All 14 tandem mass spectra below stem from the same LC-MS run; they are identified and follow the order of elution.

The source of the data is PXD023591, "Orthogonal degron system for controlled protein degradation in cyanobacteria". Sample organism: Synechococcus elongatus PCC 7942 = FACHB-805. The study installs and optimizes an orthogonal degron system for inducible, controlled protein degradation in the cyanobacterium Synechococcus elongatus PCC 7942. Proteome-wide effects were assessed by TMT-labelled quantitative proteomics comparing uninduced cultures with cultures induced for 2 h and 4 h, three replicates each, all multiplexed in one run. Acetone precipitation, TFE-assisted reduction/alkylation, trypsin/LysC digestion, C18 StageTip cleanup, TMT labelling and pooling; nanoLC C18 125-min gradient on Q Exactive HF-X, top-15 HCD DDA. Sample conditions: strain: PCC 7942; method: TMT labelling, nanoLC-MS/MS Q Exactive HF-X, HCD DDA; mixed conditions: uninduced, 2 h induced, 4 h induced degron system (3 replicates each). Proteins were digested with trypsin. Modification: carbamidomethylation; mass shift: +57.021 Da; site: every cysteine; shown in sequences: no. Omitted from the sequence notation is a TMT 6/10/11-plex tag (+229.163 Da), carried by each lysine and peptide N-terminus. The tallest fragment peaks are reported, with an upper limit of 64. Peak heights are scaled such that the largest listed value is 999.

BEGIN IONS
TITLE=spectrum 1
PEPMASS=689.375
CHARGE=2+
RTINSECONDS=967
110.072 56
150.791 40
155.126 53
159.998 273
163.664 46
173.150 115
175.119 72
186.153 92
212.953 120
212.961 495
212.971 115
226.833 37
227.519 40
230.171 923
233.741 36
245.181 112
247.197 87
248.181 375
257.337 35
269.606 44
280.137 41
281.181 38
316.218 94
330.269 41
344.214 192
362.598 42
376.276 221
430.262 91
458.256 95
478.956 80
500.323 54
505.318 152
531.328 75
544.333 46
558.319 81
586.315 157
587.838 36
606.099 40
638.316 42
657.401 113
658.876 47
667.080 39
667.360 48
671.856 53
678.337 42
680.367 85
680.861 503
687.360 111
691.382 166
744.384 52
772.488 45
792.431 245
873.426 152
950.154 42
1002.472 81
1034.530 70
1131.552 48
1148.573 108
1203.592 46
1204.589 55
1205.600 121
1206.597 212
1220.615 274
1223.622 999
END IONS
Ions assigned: tag ion 230.171, a1 316.218, b1 344.214, y1 376.276, a2 430.262, b2 458.256, y2 505.318, a3 558.319, b3 586.315, precursor-H2O++ 680.367, precursor-NH3++ 680.861, b4 687.360, y4 691.382, b5 744.384, y5 792.431, b6 873.426, b7 1002.472, y7 1034.530
Putative peptide: NNQTGEEK, probability 99%

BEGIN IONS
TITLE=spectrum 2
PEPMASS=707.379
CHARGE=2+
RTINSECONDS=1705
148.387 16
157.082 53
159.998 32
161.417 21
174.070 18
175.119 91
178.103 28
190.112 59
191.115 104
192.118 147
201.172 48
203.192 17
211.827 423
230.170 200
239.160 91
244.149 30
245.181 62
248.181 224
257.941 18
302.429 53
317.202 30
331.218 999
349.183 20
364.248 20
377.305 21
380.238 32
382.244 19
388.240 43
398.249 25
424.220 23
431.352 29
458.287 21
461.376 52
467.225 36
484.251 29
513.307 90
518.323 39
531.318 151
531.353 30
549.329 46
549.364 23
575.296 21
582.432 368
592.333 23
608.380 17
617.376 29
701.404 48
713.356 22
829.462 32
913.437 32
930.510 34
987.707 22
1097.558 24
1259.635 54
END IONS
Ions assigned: y1 175.119, tag ion 230.170, b1 317.202, b2 388.240, y4-NH3 467.225, y4 484.251, b5 701.404, y7 713.356, b7 829.462, y9 913.437, b8 930.510, y11 1097.558
Putative peptide: SAIAEAGTPPDR, probability 90%

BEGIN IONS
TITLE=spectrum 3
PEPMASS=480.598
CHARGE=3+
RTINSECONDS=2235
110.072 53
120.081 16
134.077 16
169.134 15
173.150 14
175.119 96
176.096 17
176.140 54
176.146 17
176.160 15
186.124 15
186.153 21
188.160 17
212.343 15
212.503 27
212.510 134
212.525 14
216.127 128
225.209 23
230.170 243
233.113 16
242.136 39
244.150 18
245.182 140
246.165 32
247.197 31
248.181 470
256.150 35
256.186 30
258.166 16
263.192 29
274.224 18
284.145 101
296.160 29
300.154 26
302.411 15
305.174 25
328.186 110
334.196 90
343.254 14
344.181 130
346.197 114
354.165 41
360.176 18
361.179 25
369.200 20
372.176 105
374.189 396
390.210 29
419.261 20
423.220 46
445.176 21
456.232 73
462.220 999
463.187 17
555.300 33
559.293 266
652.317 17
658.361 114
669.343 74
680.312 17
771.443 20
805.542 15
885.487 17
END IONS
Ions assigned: H immonium 110.072, y1 175.119, tag ion 230.170, y3 369.200, y4 456.232, y5 555.300, b3 559.293, y6-NH3 652.317, b4 658.361, y6 669.343, b5 771.443, b6 885.487
Putative peptide: VDDVINVSGHR, probability 99%

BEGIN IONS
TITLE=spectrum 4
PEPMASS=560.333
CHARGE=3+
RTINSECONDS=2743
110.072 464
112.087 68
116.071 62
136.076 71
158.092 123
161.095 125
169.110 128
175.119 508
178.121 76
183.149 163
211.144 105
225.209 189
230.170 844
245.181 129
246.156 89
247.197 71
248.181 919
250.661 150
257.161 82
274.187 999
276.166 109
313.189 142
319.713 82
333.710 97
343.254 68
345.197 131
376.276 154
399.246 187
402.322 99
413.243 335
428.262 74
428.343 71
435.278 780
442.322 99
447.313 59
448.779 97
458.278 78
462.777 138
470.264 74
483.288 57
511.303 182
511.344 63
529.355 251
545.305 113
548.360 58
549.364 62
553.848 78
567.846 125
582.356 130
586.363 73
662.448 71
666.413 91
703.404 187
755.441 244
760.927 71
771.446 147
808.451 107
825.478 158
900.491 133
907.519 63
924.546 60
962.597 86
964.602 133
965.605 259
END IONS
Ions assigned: R-NH3 immonium 112.087, y1-NH3 158.092, y1 175.119, tag ion 230.170, b2++ 250.661, y2-NH3 257.161, y2 274.187, b5++ 413.243, b6++ 462.777, b2-NH3 483.288, b7++ 511.303, y5 545.305, b8++ 567.846, b3-NH3 582.356, b11++ 703.404, y7 755.441, b5-NH3 808.451, b5 825.478, b6-NH3 907.519, b6 924.546
Putative peptide: NRVPEVPIVGDVR, probability 99%

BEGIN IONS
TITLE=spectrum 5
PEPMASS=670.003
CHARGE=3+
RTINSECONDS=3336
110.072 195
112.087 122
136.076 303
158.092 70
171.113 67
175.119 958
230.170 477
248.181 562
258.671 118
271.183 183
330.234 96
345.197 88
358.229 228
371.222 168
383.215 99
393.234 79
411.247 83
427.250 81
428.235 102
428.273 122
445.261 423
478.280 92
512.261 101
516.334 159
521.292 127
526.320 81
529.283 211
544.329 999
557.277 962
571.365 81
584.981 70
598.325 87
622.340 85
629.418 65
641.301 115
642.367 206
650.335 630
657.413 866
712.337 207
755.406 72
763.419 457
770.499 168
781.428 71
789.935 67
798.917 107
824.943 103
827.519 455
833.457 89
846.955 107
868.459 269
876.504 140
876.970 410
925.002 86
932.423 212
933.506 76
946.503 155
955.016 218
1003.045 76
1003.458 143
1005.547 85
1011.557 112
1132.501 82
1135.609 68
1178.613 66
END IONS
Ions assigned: H immonium 110.072, R-NH3 immonium 112.087, Y immonium 136.076, y1-NH3 158.092, y1 175.119, tag ion 230.170, y3 383.215, b1 393.234, y4 512.261, b2 521.292, a3 622.340, y5 641.301, b3 650.335, y6 712.337, b4 763.419, b5 876.504, y8 932.423, y9 1003.458, b6 1005.547, y10 1132.501
Putative peptide: YQELLEAGYAEEHAR, probability 99%
Probable co-eluting peptide: QSVILGVSSGLGRPEVEAELPRR (4+, m/z 670.38): y3 428.273, b2 445.261, b3 544.329, b4 657.413, b5 770.499, b6 827.519

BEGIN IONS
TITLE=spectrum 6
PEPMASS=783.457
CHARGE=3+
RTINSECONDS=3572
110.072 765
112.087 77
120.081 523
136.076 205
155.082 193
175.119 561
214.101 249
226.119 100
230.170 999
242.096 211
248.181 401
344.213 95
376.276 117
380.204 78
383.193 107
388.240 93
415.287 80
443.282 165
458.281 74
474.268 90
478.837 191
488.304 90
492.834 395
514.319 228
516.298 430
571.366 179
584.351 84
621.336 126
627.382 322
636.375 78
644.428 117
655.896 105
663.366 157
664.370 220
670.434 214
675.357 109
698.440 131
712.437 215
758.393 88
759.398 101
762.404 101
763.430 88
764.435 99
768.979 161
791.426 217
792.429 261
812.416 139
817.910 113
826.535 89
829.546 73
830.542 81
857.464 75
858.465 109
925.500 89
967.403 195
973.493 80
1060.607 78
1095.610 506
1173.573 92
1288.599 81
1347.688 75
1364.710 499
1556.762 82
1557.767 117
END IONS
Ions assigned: H immonium 110.072, R-NH3 immonium 112.087, y1 175.119, tag ion 230.170, b2 344.213, a3 415.287, b3 443.282, b6++ 492.834, b4 514.319, b9++ 627.382, b10++ 655.896, y5 675.357, b11++ 712.437, b12++ 768.979, y6 812.416, y7 925.500, y9 1095.610, y12-NH3 1347.688, y12 1364.710
Putative peptide: GGVALKPGDGIIHSWLNR, probability 99%
Probable co-eluting peptide: TGQFQPGLDAEDVHFAVER (3+, m/z 782.39): b2 388.240, y4 474.268, b3 516.298, y5 621.336, b4 663.366, y6 758.393, b5 791.426, y7 857.464

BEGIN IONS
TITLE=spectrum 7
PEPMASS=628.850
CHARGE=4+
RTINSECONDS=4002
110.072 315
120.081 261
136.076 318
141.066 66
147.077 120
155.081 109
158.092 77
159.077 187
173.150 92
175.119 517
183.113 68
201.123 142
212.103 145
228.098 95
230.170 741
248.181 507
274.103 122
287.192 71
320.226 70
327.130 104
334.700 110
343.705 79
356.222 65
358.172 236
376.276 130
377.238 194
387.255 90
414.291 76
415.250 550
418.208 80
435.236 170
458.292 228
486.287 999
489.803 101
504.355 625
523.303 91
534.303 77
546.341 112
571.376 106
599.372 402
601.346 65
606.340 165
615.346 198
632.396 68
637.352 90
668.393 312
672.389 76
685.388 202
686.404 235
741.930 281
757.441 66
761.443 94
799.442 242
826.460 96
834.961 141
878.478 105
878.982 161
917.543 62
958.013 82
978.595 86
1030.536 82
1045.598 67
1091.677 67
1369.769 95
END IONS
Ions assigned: Y immonium 136.076, int. SA-H2O 141.066, y1-NH3 158.092, int. SA 159.077, y1 175.119, int. LS-H2O 183.113, int. LS 201.123, tag ion 230.170, int. SAD 274.103, b1 287.192, a2 387.255, b2 415.250, y3-NH3 418.208, y3 435.236, a3 458.292, b3 486.287, y6++ 489.803, y4 534.303, y7++ 546.341, a4 571.376, b4 599.372, b5-H2O 668.393, y9++ 685.388, b5 686.404, y10++ 741.930, b6 757.441, y11++ 799.442, b7-H2O 826.460, y12++ 834.961, y13++ 878.478, y13++ M+1 878.982, y6 978.595, b9 1030.536, y7 1091.677, y9 1369.769
Putative peptide: GQALSASADIDYLSKVPYR, probability 99%

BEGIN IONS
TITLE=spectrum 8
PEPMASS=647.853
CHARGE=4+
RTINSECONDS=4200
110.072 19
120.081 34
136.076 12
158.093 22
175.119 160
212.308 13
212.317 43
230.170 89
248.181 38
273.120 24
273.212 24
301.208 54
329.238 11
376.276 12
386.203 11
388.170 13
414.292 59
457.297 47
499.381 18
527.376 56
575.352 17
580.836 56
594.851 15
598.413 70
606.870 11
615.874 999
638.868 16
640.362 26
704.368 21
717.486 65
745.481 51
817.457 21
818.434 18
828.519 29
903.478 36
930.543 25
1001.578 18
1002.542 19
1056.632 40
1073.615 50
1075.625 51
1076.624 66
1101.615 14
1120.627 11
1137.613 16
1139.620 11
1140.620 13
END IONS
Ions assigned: Y immonium 136.076, y1-NH3 158.093, y1 175.119, tag ion 230.170, b1 329.238, b2 457.297, y5 575.352, y7 818.434, b6 903.478, b7 1002.542, a8 1073.615, b8 1101.615
Putative peptide: VQPYEGVVIANSGGGINESITVR, probability 90%
Probable co-eluting peptide: ALIAFM[Oxidation]LDR (2+, m/z 647.87): b2 414.292, b3 527.376, b4 598.413, b5 745.481, b8 1120.627

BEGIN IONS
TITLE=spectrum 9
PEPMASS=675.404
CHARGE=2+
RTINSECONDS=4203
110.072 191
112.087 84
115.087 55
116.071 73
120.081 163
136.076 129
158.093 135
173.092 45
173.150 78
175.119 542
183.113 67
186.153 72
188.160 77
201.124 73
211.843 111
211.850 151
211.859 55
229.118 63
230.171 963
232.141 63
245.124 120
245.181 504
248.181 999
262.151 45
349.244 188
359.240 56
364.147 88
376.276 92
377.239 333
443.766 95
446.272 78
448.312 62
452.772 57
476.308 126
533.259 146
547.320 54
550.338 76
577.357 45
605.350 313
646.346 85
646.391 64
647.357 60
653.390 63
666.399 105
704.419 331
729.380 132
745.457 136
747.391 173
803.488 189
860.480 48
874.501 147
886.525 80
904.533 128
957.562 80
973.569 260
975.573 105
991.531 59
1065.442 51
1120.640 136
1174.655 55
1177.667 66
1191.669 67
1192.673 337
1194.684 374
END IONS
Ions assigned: R-NH3 immonium 112.087, F immonium 120.081, y1-NH3 158.093, y1 175.119, tag ion 230.171, y2-NH3 245.124, y2 262.151, a1 349.244, b1 377.239, y4 446.272, a2 448.312, b2 476.308, y5 547.320, a3 577.357, b3 605.350, y6 646.391, precursor-H2O++ 666.399, b4 704.419, y7 745.457, b5 803.488, y8 874.501, b6-H2O 886.525, b6 904.533, b7-H2O 957.562, y9 973.569, b7 975.573
Putative peptide: FVEVVTAISR, probability 99%

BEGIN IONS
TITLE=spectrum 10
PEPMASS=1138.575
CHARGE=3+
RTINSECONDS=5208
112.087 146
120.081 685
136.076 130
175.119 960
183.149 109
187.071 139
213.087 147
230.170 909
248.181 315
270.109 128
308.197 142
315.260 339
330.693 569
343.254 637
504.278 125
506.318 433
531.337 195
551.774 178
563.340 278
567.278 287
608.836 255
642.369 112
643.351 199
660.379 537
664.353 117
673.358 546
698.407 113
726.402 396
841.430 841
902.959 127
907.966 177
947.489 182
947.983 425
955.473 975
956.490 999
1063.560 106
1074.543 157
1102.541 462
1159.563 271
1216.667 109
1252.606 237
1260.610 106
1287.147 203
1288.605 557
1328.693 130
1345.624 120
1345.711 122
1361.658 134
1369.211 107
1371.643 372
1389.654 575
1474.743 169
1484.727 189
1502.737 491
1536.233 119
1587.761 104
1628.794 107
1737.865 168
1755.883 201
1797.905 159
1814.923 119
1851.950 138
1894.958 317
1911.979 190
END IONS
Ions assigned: R-NH3 immonium 112.087, F immonium 120.081, Y immonium 136.076, y1 175.119, int. GE 187.071, tag ion 230.170, int. LPP 308.197, a1 315.260, y5++ 330.693, b1 343.254, b2 506.318, y4 531.337, b3 563.340, int. PPLGSD 567.278, y11++ 608.836, y5-H2O 642.369, y5-NH3 643.351, y5 660.379, y12-H2O++ 664.353, y12++ 673.358, a4 698.407, b4 726.402, b5 841.430, y17++ 907.966, y18-H2O++ 947.489, y18-NH3++ 947.983, b6 955.473, y18++ 956.490, y20++ 1063.560, a7 1074.543, b7 1102.541, b8 1159.563, y11 1216.667, a9 1260.610, y24++ 1287.147, b9 1288.605, y12-NH3 1328.693, y12 1345.711, a10 1361.658, b10-H2O 1371.643, b10 1389.654, a11 1474.743, b11-H2O 1484.727, b11 1502.737, y28++ 1536.233, y15-NH3 1587.761, y17-NH3 1797.905, y17 1814.923, y18-NH3 1894.958, y18 1911.979
Putative peptide: LYGYDNFGETLPPLGSDEGALSIDESLRR, probability 99%

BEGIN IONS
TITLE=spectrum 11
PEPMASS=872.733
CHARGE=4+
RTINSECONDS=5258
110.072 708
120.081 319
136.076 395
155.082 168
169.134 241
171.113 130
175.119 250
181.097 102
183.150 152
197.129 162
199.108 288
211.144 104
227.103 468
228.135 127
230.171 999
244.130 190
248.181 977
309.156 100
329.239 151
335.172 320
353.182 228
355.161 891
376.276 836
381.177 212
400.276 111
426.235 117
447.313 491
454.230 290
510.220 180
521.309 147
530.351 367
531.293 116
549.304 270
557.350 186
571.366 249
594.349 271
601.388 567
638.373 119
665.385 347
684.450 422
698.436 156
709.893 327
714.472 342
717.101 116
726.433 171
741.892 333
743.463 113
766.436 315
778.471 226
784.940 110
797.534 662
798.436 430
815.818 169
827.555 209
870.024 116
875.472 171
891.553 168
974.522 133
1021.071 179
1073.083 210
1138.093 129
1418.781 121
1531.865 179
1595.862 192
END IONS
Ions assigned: tag ion 230.171, b1 329.239, y1 376.276, b3 571.366, b4 684.450, y12++ 698.436, y5-NH3 726.433, y5 743.463, b5 797.534, y15++ 870.024
Putative peptide: VLELLPPADEAAGDETEIGVAIVGRPNVGK, probability 90%

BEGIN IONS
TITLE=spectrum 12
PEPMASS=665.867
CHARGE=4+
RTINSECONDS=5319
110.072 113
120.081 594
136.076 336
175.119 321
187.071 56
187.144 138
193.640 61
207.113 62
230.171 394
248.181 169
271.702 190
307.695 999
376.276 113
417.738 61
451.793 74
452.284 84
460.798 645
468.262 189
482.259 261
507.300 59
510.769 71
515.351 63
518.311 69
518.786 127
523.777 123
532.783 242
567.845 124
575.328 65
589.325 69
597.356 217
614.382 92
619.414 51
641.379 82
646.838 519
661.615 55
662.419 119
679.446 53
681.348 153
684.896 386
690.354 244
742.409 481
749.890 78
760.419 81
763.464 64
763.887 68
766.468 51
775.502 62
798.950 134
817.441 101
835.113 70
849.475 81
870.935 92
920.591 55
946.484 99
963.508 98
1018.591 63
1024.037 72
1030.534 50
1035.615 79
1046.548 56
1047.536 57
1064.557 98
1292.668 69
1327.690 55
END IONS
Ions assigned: F immonium 120.081, Y immonium 136.076, y1 175.119, int. GE 187.071, b1++ 193.640, tag ion 230.171, b3++ 307.695, b5++ 417.738, y5-NH3++ 452.284, y5++ 460.798, b6++ 482.259, y2-NH3 515.351, y6++ 518.311, b7-H2O++ 523.777, b7++ 532.783, y7++ 567.845, b8++ 589.325, b3-NH3 597.356, b3 614.382, y8++ 641.379, b9++ 646.838, precursor-NH3++++ 661.615, y3-NH3 662.419, y3 679.446, b10-H2O++ 681.348, y9++ 684.896, b10++ 690.354, y10++ 742.409, b4-NH3 760.419, b11++ 763.887, y4-NH3 775.502, y11++ 798.950, b5-NH3 817.441, y12++ 849.475, b13++ 870.935, y5 920.591, b6-NH3 946.484, b6 963.508, y6-NH3 1018.591, y15++ 1024.037, y6 1035.615, b7-H2O 1046.548, b7-NH3 1047.536, b7 1064.557, b9 1292.668
Putative peptide: RLDYGETIDSFVDQLFKR, probability 99%

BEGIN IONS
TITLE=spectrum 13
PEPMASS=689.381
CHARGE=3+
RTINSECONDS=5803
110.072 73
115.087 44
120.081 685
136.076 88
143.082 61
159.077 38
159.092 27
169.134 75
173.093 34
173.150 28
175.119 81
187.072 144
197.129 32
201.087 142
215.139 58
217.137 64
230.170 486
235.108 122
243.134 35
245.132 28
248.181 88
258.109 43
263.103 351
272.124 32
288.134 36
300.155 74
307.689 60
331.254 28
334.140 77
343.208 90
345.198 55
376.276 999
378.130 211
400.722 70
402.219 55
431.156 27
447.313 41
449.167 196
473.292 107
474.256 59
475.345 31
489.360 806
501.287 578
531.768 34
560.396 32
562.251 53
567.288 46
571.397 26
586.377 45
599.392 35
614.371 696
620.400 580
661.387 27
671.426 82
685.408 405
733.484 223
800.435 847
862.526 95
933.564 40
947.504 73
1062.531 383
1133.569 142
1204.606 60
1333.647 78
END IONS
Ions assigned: int. AA-CO 115.087, F immonium 120.081, int. AA 143.082, int. AD-CO 159.077, int. AE-CO 173.093, int. AD 187.072, int. AE 201.087, int. EL-CO 215.139, int. LM-CO 217.137, tag ion 230.170, int. DF-CO 235.108, int. EL 243.134, int. LM 245.132, int. DAA 258.109, int. DF 263.103, int. AAE 272.124, int. IAD 300.155, int. ADF 334.140, b1 345.198, y1 376.276, int. DFD 378.130, b2 402.219, int. ADFD 449.167, a3 473.292, y2 489.360, b3 501.287, a4 586.377, b4 614.371, y3 620.400, b5 685.408, y4 733.484, b6 800.435, y5 862.526, y6 933.564, b7 947.504, b8 1062.531, b9 1133.569, b10 1204.606, b11 1333.647
Putative peptide: DGVIADFDAAELMLK, probability 99%

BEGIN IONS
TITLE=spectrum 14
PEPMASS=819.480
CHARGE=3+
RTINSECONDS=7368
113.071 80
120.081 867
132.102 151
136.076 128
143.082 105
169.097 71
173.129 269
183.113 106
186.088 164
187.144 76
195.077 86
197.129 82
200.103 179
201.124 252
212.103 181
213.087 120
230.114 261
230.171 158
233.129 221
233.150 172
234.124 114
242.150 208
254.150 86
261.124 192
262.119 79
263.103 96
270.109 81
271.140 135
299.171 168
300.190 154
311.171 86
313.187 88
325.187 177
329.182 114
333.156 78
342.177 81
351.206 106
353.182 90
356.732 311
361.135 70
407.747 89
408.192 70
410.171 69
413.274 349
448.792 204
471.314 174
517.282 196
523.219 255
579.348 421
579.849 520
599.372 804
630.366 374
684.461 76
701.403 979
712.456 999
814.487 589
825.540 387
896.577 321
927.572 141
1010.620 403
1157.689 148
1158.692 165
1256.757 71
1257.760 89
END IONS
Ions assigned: F immonium 120.081, tag ion 230.171, int. VAA 242.150, int. AAQ 271.140, int. GLQ 299.171, int. VTQ-H2O 311.171, int. AQL 313.187, int. VTQ 329.182, int. ANF 333.156, int. AAAQ 342.177, b3 471.314, b4 599.372, a5 684.461, b5 712.456, b6 825.540, b7 896.577, b8 1010.620, b9 1157.689, b9 M+1 1158.692, b10 1256.757, b10 M+1 1257.760
Putative peptide: AGLQLLANFVTQVAAAQLQTVA, probability 90%
Probable co-eluting peptide: EASLALLSSADATVAAPYFDFLIQGMETI (4+, m/z 819.18): y1 132.102, y2 233.150, b3 517.282, b4 630.366, b5 701.403, b6 814.487, b7 927.572